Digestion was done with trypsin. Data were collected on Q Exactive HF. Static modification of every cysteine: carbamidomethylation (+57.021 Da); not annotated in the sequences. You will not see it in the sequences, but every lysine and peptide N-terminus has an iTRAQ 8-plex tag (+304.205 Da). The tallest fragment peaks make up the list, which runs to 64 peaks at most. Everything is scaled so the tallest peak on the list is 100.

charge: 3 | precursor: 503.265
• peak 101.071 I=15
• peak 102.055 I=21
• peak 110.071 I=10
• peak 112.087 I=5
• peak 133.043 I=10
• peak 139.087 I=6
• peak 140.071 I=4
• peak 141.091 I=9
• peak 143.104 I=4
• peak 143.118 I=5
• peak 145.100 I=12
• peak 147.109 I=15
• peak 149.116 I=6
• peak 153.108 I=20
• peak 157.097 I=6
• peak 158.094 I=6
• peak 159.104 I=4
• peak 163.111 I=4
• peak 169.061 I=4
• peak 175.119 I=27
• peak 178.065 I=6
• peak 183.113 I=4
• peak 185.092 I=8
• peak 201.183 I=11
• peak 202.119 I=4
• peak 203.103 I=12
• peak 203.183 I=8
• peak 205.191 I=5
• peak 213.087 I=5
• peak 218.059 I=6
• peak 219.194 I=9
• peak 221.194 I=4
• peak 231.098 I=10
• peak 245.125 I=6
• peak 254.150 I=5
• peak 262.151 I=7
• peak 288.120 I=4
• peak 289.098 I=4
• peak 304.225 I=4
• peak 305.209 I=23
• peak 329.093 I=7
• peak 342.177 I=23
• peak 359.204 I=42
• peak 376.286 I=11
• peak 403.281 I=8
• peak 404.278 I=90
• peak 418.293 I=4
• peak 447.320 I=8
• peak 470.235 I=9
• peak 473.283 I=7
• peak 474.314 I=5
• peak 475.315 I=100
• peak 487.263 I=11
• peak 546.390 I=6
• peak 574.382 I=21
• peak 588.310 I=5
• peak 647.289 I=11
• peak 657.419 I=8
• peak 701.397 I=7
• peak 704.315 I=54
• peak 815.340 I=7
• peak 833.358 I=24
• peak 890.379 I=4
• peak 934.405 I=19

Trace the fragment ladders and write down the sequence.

The neutral mass calculated from the precursor m/z 503.265 and charge 3+ is 1506.773 Da.

y series | from C-terminus | start H2O + H+ (19.018):
y1 175.119: +156.101 = R
y2 262.151: +87.032 = S
y3 359.204: +97.053 = P
y4 487.263: +128.059 = Q
y5 647.289: +160.026 = C(+57.02)
y6 704.315: +57.026 = G
y7 833.358: +129.043 = E
y8 934.405: +101.047 = T
Last y ion to whole peptide (MH+): 573.38 = a mass that would fit L/I + R, after taking off the terminal +304.21

b ions read from the N-terminal end; the starting point is a proton (1.007):
b1 404.278: +403.271 = V with the terminal +304.21
b2 475.315: +71.037 = A
b3 574.382: +99.067 = V

The peptide comes out as VAVTEGCQPSR, calculated mass 1506.777 Da.

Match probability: 99%
Assignments:
m/z 101.071: imm(Q)
m/z 102.055: imm(E)
m/z 112.087: imm(R-NH3)
m/z 133.043: imm(C(cam))
m/z 157.097: int(PS-CO)
m/z 158.094: y1-NH3
m/z 175.119: y1
m/z 185.092: int(PS)
m/z 203.103: int(TE-CO)
m/z 213.087: int(TE-H2O)
m/z 218.059: int(GC)
m/z 231.098: int(TE)
m/z 245.125: y2-NH3
m/z 262.151: y2
m/z 288.120: int(TEG)
m/z 289.098: int(CQ)
m/z 342.177: y3-NH3
m/z 359.204: y3
m/z 376.286: a1
m/z 404.278: b1
m/z 447.320: a2
m/z 470.235: y4-NH3
m/z 475.315: b2
m/z 487.263: y4
m/z 546.390: a3
m/z 574.382: b3
m/z 647.289: y5
m/z 657.419: b4-H2O
m/z 704.315: y6
m/z 815.340: y7-H2O
m/z 833.358: y7
m/z 934.405: y8